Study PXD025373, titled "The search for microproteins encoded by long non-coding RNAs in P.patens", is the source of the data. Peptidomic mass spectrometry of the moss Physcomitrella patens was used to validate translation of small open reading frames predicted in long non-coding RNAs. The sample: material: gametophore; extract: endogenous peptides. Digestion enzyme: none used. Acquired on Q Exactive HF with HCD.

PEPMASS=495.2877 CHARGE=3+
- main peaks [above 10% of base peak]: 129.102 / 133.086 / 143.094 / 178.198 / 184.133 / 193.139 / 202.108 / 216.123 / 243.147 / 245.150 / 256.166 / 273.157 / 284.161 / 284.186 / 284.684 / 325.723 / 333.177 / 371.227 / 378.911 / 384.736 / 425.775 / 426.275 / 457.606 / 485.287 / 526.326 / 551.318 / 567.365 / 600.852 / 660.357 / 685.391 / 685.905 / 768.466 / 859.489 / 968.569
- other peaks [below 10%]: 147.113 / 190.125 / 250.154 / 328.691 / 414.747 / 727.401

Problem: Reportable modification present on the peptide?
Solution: Yes, record acetylation on the N-terminus.

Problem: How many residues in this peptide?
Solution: The peptide is 14 residues long.

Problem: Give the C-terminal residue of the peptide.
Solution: That is lysine (K).

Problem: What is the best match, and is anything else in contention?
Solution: [Acetyl]-AGLVNKAKDLVADK [confident, 99%]

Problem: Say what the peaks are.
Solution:
y1-H2O 129.102
y1 147.113
a3 256.166
b3 284.161
y3 333.177
y13^3 457.606
y9-H2O^2 485.287
y10^2 551.318
y11^2 600.852
y6 660.357
y13^2 685.905
y8 859.489